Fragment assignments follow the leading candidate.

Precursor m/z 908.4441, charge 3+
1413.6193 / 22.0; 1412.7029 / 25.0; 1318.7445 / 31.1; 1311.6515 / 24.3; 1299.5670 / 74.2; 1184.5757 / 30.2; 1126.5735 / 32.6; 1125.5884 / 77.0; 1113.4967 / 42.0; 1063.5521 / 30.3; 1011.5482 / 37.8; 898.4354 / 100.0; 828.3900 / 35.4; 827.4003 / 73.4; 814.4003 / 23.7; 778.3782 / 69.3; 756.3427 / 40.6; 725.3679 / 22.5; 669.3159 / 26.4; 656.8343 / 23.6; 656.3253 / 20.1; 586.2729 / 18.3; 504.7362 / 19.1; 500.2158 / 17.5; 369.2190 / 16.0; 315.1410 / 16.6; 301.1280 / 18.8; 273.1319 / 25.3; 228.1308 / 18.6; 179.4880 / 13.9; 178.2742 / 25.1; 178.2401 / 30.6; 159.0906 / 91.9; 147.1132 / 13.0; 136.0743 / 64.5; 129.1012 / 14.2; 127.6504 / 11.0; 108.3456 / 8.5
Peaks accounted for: 147.1132 (y1); 669.3159 (y5); 756.3427 (y6); 1113.4967 (y10); 1299.5670 (y12); 1011.5482 (b10); 1125.5884 (b11); 1311.6515 (b12); 656.3253 (b12++); 129.1012 (y1-H2O); 504.7362 (y9-H2O++); 273.1319 (int NW-CO); 301.1280 (int NW); 136.0743 (immonium Y); 159.0906 (immonium W)
Likeliest peptide: KLEAAAQDAINWLDASQAASTEEYK - high
Monoisotopic mass: 2722.3086 Da | Mass error: +0.7 ppm | Share of listed intensity explained: 46% | Cleavages seen: 8 of 24 | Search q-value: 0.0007 | Neutral mass: 2722.310 Da

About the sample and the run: Conditions of this sample: organism: Saccharomyces cerevisiae. Peptides were produced with trypsin as the protease. How were the ions fragmented? By HCD.